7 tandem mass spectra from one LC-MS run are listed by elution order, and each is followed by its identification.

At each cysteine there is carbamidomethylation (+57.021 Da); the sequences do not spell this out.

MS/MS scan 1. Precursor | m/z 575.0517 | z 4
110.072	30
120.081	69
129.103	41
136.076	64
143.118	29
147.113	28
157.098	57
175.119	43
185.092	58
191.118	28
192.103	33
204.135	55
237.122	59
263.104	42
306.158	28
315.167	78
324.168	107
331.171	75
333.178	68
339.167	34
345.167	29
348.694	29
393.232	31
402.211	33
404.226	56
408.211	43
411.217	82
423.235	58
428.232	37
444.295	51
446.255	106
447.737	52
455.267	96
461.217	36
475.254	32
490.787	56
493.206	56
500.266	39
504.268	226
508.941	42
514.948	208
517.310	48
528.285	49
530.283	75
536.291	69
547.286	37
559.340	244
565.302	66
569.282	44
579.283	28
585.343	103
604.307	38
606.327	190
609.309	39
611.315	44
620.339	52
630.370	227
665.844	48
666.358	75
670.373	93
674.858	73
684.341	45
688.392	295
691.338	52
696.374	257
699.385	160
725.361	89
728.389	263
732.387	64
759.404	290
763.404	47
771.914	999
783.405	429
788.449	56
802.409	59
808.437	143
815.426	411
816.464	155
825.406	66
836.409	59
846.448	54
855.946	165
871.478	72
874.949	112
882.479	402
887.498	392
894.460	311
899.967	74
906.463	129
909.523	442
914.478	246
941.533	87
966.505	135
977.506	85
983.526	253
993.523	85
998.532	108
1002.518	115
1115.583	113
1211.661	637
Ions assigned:
mz,ion
771.91,y14^2
1211.66,y11
815.43,y7
728.39,y6
914.48,y8
514.95,y14^3
606.33,y11^2
855.95,y16^2
666.36,y12-NH3^2
530.28,y4
674.86,y12^2
120.08,imm. F
665.84,y12-H2O^2
763.40,y14-NH3^2
684.34,b7
569.28,b6-H2O
408.21,y7^2
175.12,y1
547.29,PSPAPP internal
393.23,y3
110.07,imm. H
191.12,a2
Top candidate: FAPSPSPAPPHPSLVSPTHAFR (0.99)
Backbone bonds with an ion: 11 of 21
Precursor neutral mass: 2296.178 Da
Likely also present: FDAGELITQR, 2+, precursor 575.30. Ions: b2 263.10, y3 404.23, y4 517.31, y7 816.46, y8 887.50, y9 1002.52

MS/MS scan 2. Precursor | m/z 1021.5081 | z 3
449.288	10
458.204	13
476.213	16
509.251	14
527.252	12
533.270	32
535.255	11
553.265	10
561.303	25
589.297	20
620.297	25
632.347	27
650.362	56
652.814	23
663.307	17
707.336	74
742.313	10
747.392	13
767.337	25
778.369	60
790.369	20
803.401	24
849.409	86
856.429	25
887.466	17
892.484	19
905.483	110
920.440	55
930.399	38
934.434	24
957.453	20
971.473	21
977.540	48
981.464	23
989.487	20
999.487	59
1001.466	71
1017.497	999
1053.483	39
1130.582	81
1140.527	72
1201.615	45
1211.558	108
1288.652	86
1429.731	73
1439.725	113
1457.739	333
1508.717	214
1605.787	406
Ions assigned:
mz,ion
1017.50,y11
1605.79,y17
1457.74,b15
1508.72,y16
1439.73,b15-H2O
905.48,b9
1288.65,y14
849.41,y9
1130.58,y12
707.34,y7
778.37,y8
999.49,y11-H2O
650.36,b6
920.44,y10
1201.62,y13
533.27,y5
632.35,b6-H2O
620.30,y6
803.40,y17^2
589.30,PGYSAL internal
887.47,b9-H2O
476.21,PGYSA internal
509.25,y11^2
449.29,b4
553.27,PPDGSV internal
Top candidate: HLVVSNPTGPPDGSVPGYSALPAAASSPSSSR (0.90)
Backbone bonds with an ion: 15 of 31
Precursor neutral mass: 3061.502 Da

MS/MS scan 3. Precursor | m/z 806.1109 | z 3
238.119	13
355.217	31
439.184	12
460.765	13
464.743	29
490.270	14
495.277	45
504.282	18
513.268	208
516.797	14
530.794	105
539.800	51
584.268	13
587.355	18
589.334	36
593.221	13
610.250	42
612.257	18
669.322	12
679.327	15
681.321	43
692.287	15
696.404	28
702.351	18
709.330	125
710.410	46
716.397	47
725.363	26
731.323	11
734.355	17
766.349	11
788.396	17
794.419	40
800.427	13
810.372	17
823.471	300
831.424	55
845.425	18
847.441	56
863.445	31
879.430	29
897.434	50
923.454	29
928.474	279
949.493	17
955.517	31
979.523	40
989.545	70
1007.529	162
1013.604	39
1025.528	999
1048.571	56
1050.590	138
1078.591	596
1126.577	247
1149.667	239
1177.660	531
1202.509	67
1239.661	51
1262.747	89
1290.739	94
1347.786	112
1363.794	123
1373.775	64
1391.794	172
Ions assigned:
mz,ion
1025.53,y10
1078.59,b10
1177.66,b11
823.47,b7
928.47,y9
1126.58,y11
1149.67,a11
513.27,y10^2
1391.79,b13
1050.59,a10
1363.79,a13
530.79,b10-H2O^2
1290.74,b12
1262.75,a12
989.55,b9-H2O
1373.78,b13-H2O
831.42,y8
539.80,b10^2
1239.66,y12
716.40,y7
495.28,b9-H2O^2
610.25,PPDEGN internal
589.33,b11^2
464.74,y9^2
696.40,b13^2
504.28,b9^2
587.36,y6
800.43,parent-NH3^3
460.77,b8^2
439.18,PPDE internal
Top candidate: VVRPEELPSAVLTPPDEGNVLGK (0.99)
Backbone bonds with an ion: 11 of 22
Precursor neutral mass: 2415.311 Da

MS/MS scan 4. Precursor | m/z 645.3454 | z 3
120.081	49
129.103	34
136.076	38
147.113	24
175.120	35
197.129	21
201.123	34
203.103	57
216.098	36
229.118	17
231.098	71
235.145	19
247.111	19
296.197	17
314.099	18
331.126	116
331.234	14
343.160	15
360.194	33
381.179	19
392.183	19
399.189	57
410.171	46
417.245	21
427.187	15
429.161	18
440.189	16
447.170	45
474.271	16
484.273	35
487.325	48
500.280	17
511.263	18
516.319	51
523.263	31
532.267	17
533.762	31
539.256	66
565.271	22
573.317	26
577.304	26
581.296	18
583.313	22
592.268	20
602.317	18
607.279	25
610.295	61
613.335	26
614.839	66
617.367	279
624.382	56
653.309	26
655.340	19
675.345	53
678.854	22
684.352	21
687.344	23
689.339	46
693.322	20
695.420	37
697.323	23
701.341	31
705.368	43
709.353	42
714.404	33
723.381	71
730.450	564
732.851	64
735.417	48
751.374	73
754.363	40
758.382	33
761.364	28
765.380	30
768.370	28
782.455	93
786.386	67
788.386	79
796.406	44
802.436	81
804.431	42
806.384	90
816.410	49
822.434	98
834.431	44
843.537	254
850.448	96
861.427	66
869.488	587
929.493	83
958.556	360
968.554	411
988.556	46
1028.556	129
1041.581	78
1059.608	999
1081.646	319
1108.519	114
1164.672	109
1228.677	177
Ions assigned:
mz,ion
869.49,y9
968.55,y10
1081.65,y11
1228.68,y12
331.13,b3
1164.67,y12-CH4SO
782.46,y8
614.84,y12^2
624.38,y6
487.33,y5
136.08,imm. Y
695.42,y7
216.10,b2
129.10,y1-H2O
360.19,VM[Oxidation]L internal
523.26,IYVM[Oxidation] internal
607.28,b5
147.11,y1
392.18,DIY internal
314.10,b3-NH3
343.16,NDI internal
427.19,b4-NH3
331.23,y3
Top candidate: TNDIYVM[Oxidation]LVSSAHGVALK (0.90)
Backbone bonds with an ion: 13 of 17
Precursor neutral mass: 1933.014 Da
Likely also present: TETDILTVLER, 2+, precursor 645.35. Ions: y1 175.12, b2 231.10, y3 417.25, b4 447.17, y4 516.32, y5 617.37, y6 730.45, y7 843.54, y8 958.56, y9 1059.61

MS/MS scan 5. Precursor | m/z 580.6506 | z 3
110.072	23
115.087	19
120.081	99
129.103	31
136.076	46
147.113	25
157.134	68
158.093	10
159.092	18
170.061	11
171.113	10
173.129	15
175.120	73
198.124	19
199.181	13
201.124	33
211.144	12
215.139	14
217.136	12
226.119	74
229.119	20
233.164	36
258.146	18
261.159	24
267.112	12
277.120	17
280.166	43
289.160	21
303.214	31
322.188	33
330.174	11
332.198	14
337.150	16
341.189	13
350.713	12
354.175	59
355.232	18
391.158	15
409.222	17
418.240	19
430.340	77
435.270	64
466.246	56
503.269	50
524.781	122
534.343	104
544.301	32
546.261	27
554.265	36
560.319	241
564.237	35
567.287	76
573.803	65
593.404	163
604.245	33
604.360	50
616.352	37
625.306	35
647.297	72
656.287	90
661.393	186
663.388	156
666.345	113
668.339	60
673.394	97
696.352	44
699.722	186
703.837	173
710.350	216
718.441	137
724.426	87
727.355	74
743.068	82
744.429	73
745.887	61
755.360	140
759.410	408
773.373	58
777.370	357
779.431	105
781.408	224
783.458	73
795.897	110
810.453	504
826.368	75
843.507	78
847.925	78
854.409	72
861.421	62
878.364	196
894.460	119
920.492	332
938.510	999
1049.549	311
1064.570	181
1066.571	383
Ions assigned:
mz,ion
560.32,y6
673.39,y7
656.29,b7
843.51,y9
175.12,y1
744.43,y8
289.16,y3
115.09,a2
158.09,y1-NH3
Top candidate: AAPSAEEAAVVALGTLGGR (0.90)
Backbone bonds with an ion: 7 of 18
Precursor neutral mass: 1738.930 Da

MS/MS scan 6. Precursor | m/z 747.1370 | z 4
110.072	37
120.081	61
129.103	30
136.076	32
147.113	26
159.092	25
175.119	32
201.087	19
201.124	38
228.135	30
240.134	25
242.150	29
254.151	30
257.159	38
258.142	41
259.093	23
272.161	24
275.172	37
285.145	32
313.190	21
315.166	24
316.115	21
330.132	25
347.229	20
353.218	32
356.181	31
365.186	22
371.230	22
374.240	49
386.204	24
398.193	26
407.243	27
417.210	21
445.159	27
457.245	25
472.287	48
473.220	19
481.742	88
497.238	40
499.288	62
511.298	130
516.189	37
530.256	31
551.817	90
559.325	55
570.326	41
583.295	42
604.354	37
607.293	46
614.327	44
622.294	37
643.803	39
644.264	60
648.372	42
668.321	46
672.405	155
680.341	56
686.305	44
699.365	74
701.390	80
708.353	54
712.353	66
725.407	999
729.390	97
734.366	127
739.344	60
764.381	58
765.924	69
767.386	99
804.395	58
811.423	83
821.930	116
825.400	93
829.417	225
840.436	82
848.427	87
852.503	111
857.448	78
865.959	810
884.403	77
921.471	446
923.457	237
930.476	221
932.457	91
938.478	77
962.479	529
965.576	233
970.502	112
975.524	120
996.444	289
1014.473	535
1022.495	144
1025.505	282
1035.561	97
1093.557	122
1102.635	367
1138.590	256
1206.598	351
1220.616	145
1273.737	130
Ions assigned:
mz,ion
865.96,y15^2
1014.47,b10
921.47,y16-NH3^2
1102.64,y9
965.58,y8
511.30,y4
821.93,y14-NH3^2
852.50,y7
551.82,y9^2
701.39,y12^2
857.45,y15-NH3^2
699.37,b7
765.92,y13^2
499.29,b5
374.24,y3
258.14,y2-NH3
570.33,b6
257.16,y2-H2O
110.07,imm. H
275.17,y2
353.22,b4-H2O
129.10,y1-H2O
254.15,b3-H2O
445.16,EEAD internal
147.11,y1
330.13,AEE internal
315.17,SVQ internal
386.20,ASVQ internal
272.16,b3
371.23,b4
313.19,LQA internal
316.12,EAD internal
Top candidate: IASVQAEEADLQAEEEGLHLDLLHVQK (0.99)
Backbone bonds with an ion: 16 of 26
Precursor neutral mass: 2984.519 Da

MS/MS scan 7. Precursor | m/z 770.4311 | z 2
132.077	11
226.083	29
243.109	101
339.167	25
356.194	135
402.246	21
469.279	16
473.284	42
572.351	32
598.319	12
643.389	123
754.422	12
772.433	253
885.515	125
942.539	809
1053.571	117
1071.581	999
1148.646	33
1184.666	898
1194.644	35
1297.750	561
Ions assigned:
mz,ion
1071.58,y11
1184.67,y12
942.54,y10
1297.75,y13
772.43,y8
356.19,b3
885.52,y9
643.39,y7
1053.57,y11-H2O
243.11,b2
473.28,y5
572.35,y6
226.08,b2-NH3
339.17,b3-NH3
402.25,y4
469.28,b4
754.42,y8-H2O
598.32,b5
Top candidate: NQLLEGIEAVAGAVR (0.99)
Backbone bonds with an ion: 10 of 14
Precursor neutral mass: 1538.848 Da

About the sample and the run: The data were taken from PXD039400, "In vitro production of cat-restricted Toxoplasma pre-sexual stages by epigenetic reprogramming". The study's record names Homo sapiens and Toxoplasma gondii RH. Recorded for this sample: strain: RH AP2XII-1 mAID / AP2XI-2 mAID; material: infected human foreskin fibroblast cells; genotype: AP2XII-1 and AP2XI-2 conditional double knockdown (auxin-inducible degron); treatment: indole-3-acetic acid (AP2 depletion); time: 48 h; medium: DMEM with 10% fetal bovine serum. Proteolysis was carried out with trypsin. For these measurements the instrument was Q Exactive HF.